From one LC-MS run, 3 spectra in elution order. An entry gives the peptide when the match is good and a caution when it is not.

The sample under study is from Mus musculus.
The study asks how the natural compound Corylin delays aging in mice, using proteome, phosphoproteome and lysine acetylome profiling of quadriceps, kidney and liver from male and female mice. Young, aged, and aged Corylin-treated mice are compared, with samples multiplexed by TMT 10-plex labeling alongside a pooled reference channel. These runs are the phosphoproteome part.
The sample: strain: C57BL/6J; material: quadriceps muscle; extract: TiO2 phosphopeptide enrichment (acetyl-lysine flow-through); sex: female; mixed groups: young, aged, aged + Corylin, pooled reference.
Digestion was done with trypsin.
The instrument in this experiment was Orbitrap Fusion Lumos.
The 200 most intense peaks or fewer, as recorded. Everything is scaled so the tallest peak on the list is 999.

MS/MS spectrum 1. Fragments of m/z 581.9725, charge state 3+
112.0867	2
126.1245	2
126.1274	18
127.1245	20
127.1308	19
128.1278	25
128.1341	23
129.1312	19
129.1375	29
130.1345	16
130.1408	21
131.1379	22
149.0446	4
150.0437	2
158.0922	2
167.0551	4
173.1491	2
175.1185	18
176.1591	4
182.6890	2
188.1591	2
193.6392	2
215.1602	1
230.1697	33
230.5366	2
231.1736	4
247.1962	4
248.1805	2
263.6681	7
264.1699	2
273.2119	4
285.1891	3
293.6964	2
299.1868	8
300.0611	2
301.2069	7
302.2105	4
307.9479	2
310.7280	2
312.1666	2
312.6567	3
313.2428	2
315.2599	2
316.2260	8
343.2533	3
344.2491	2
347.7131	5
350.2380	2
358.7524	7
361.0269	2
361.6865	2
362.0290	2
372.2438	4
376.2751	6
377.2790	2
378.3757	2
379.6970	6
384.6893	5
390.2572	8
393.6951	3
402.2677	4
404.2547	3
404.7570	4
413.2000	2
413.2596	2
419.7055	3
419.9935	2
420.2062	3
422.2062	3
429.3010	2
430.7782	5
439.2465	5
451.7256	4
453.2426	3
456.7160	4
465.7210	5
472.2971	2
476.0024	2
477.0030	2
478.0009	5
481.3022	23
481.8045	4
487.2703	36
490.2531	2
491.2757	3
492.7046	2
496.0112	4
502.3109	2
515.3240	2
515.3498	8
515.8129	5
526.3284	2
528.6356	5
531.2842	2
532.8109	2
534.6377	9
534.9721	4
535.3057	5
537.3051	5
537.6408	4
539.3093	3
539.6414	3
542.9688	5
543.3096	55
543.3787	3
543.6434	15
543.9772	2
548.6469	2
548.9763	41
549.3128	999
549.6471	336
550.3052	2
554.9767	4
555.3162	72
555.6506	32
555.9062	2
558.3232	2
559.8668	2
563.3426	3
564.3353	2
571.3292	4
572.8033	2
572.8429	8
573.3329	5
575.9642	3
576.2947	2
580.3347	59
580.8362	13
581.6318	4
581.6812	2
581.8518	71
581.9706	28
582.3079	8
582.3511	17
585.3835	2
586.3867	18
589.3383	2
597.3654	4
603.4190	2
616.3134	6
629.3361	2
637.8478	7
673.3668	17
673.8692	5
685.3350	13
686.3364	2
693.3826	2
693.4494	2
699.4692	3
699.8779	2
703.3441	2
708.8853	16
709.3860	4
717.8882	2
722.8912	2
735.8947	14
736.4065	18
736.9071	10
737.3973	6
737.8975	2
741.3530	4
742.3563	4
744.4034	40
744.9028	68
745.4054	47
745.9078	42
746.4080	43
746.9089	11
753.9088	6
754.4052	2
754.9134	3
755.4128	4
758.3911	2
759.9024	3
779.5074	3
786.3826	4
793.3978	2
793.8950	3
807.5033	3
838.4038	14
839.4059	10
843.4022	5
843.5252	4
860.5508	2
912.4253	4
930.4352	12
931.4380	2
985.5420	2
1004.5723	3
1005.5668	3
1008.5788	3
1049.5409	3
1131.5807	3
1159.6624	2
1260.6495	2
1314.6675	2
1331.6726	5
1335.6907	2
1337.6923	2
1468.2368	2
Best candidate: (+229.16)-AADES(+79.97)TGSIAK(+229.16)R
Est. probability: 0.80
Competing matches: (+229.16)-AADESTGS(+79.97)IAK(+229.16)R, 0.05
Fragment ions, assuming the first: 112.0867 is imm. R-NH3, 126.1245 is reporter ion, 126.1274 is reporter ion, 127.1245 is reporter ion, 127.1308 is reporter ion, 128.1278 is reporter ion, 128.1341 is reporter ion, 129.1312 is reporter ion, 129.1375 is reporter ion, 130.1345 is reporter ion, 130.1408 is reporter ion, 131.1379 is reporter ion, 158.0922 is y1-NH3+, 175.1185 is y1+, 230.1697 is whole tag, 231.1736 is whole tag isotope, 273.2119 is a1+, 293.6964 is y3-NH3++, 301.2069 is b1+, 344.2491 is a2+, 350.2380 is y4-NH3++, 358.7524 is y4++, 372.2438 is b2+, 402.2677 is y5++, 429.3010 is internal-AK(+229.16), 430.7782 is y6++, 472.2971 is y7-H2O++, 481.3022 is y7++, 481.8045 is y7++ isotope, 487.2703 is b3+, 515.3498 is y2-NH3+, 515.8129 is y8-H3PO4++, 549.3128 is precursor-H3PO4+++, 549.6471 is precursor-H3PO4+++ isotope, 575.9642 is precursor-H2O+++, 576.2947 is precursor-H2O+++ isotope, 580.3347 is y9-H3PO4++, 580.8362 is y9-H3PO4++ isotope, 581.9706 is precursor+++, 582.3079 is precursor+++ isotope, 586.3867 is y3-NH3+, 603.4190 is y3+, 616.3134 is b4+, 629.3361 is y9++, 637.8478 is y10-H3PO4++, 673.3668 is y11-H3PO4++, 673.8692 is y11-H3PO4++ isotope, 685.3350 is b5-H3PO4+, 686.3364 is b5-H3PO4+ isotope, 699.4692 is y4-NH3+, 736.4065 is b11-H3PO4++, 736.9071 is b11-H3PO4++ isotope, 786.3826 is b6-H3PO4+, 843.4022 is b7-H3PO4+, 843.5252 is y6-NH3+, 860.5508 is y6+, 930.4352 is b8-H3PO4+, 931.4380 is b8-H3PO4+ isotope, 1159.6624 is y9-H3PO4+

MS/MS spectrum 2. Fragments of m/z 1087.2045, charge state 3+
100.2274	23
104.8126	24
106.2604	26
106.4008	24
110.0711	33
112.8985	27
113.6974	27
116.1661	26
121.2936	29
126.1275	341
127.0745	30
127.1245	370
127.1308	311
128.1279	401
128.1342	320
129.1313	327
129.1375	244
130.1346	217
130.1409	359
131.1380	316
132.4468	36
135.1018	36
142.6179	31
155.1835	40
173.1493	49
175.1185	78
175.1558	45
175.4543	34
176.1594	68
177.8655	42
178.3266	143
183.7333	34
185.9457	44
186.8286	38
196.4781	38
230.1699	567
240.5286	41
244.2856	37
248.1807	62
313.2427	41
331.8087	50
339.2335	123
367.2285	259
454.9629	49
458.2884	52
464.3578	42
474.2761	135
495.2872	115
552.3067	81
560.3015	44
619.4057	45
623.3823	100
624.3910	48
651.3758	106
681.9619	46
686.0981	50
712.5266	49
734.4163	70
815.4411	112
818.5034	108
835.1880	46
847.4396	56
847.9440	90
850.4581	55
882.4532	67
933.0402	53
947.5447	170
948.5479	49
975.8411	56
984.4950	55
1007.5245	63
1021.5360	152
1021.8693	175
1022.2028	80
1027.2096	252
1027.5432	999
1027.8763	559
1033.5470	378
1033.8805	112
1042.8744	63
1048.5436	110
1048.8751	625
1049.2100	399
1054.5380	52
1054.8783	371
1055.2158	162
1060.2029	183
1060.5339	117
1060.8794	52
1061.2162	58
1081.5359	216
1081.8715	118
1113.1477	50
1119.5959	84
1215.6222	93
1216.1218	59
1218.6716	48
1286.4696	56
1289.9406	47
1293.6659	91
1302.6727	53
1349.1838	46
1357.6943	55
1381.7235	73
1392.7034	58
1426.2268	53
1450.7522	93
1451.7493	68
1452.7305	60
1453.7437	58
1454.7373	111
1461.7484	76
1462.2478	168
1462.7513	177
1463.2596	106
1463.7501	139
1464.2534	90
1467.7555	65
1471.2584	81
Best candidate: (+229.16)-HQGVMVGMGQK(+229.16)DC(+45.99)YVGDEAQSK(+229.16)R isolated at M+3
Est. probability: 0.50
Competing matches: (+229.16)-HQGVMVGMGQ(+0.98)K(+229.16)DC(+45.99)YVGDEAQSK(+229.16)R isolated at M+2, 0.40
Fragment ions, assuming the first: 110.0711 is imm. H, 126.1275 is reporter ion, 127.1245 is reporter ion, 127.1308 is reporter ion, 128.1279 is reporter ion, 128.1342 is reporter ion, 129.1313 is reporter ion, 129.1375 is reporter ion, 130.1346 is reporter ion, 130.1409 is reporter ion, 131.1380 is reporter ion, 175.1185 is y1+, 230.1699 is whole tag, 339.2335 is a1+, 367.2285 is b1+, 474.2761 is y6++, 495.2872 is b2+, 552.3067 is b3+, 560.3015 is y8++, 619.4057 is y3+, 623.3823 is a4+, 624.3910 is a4+ isotope, 651.3758 is b4+, 818.5034 is y5+, 947.5447 is y6+, 948.5479 is y6+ isotope, 1119.5959 is y8+, 1218.6716 is y9+, 1381.7235 is y10+

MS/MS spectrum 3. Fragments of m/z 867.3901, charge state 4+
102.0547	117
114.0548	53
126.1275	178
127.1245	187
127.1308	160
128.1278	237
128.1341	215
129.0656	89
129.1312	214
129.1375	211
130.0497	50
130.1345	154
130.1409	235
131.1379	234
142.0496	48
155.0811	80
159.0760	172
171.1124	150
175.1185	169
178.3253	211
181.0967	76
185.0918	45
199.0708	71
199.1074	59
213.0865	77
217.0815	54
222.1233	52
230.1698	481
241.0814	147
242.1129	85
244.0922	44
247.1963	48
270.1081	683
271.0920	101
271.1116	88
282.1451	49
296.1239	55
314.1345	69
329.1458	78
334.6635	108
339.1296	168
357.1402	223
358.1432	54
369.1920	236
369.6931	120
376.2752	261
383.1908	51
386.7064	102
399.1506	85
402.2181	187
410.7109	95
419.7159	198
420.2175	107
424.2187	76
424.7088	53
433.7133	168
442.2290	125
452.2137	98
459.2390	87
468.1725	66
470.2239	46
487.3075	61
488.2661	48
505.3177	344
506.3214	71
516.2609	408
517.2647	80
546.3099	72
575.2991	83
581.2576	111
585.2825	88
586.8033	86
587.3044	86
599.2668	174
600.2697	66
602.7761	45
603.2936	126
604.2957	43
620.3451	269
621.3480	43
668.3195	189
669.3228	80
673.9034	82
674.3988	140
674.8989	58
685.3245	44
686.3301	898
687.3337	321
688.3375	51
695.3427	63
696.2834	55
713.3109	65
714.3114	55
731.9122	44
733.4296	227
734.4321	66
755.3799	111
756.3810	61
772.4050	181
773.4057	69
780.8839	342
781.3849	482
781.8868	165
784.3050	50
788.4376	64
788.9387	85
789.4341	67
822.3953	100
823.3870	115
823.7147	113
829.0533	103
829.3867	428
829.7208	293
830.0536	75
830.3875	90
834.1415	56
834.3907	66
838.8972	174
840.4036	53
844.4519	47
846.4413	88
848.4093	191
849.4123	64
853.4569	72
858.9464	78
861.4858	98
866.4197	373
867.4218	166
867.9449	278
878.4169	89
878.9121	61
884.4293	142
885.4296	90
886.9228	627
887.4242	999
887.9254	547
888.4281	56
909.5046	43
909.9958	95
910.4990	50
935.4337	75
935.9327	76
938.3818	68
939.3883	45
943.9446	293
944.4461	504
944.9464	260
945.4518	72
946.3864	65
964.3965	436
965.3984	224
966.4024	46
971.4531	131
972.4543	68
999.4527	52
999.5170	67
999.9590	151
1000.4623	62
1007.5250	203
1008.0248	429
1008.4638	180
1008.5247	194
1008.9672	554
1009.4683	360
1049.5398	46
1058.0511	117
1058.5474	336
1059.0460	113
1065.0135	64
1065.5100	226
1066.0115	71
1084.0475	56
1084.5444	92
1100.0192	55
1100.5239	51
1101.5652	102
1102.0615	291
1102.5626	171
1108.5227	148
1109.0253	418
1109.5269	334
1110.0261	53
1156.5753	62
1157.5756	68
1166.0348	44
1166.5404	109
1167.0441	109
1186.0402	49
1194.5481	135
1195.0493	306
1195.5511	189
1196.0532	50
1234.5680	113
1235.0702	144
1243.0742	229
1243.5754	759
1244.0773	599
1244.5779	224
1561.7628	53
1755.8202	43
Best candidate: (+229.16)-GDGGST(+79.97)PTPGDSLQN(+0.98)PDTASEALSEPESQRR
Est. probability: 0.55
Competing matches: (+229.16)-GDGGST(+79.97)PTPGDSLQ(+0.98)NPDTASEALSEPESQRR, 0.35
Fragment ions, assuming the first: 102.0547 is imm. E, 126.1275 is reporter ion, 127.1245 is reporter ion, 127.1308 is reporter ion, 128.1278 is reporter ion, 128.1341 is reporter ion, 129.1312 is reporter ion, 129.1375 is reporter ion, 130.1345 is reporter ion, 130.1409 is reporter ion, 131.1379 is reporter ion, 175.1185 is y1+, 230.1698 is whole tag, 270.1081 is internal-PGD, 271.1116 is internal-PGD isotope, 296.1239 is internal-PDT-H2O, 314.1345 is internal-PDT, 357.1402 is internal-PGDS, 358.1432 is internal-PGDS isotope, 386.7064 is y6++, 402.2181 is b2+, 459.2390 is b3+, 470.2239 is internal-PGDSL, 488.2661 is a4+, 516.2609 is b4+, 517.2647 is b4+ isotope, 546.3099 is y4+, 575.2991 is a5+, 585.2825 is b5-H2O+, 586.8033 is y10++, 587.3044 is y10++ isotope, 603.2936 is b5+, 604.2957 is b5+ isotope, 686.3301 is b6-H3PO4+, 687.3337 is b6-H3PO4+ isotope, 688.3375 is b6-H3PO4+ 2nd isotope, 755.3799 is y6-NH3+, 756.3810 is y6-NH3+ isotope, 772.4050 is y6+, 773.4057 is y6+ isotope, 780.8839 is y14++, 781.3849 is y14++ isotope, 781.8868 is y14++ 2nd isotope, 784.3050 is b6+, 829.0533 is y23+++, 829.3867 is y15-H2O++, 878.4169 is y16-NH3++, 878.9121 is y16-NH3++ isotope, 884.4293 is b8-H3PO4+, 885.4296 is b8-H3PO4+ isotope, 886.9228 is y16++, 887.4242 is y16++ isotope, 887.9254 is y16++ 2nd isotope, 888.4281 is y16++ 3rd isotope, 935.4337 is y17-H2O++, 935.9327 is y17-H2O++ isotope, 964.3965 is b8-H2O+, 965.3984 is b8-H2O+ isotope, 966.4024 is b8-H2O+ 2nd isotope, 971.4531 is y8-NH3+, 972.4543 is y8-NH3+ isotope, 999.4527 is y18-H2O++, 999.9590 is y18-NH3++, 1000.4623 is y18-NH3++ isotope, 1008.4638 is y18++, 1065.0135 is y19++, 1084.5444 is y9-NH3+, 1100.0192 is y20-NH3++, 1100.5239 is y20-NH3++ isotope, 1101.5652 is y9+, 1108.5227 is y20++, 1166.0348 is y21++, 1166.5404 is y21++ isotope, 1167.0441 is y21++ 2nd isotope, 1186.0402 is y22-NH3++, 1194.5481 is y22++, 1195.0493 is y22++ isotope, 1195.5511 is y22++ 2nd isotope, 1196.0532 is y22++ 3rd isotope, 1234.5680 is y23-NH3++, 1235.0702 is y23-NH3++ isotope, 1243.0742 is y23++, 1755.8202 is y16-NH3+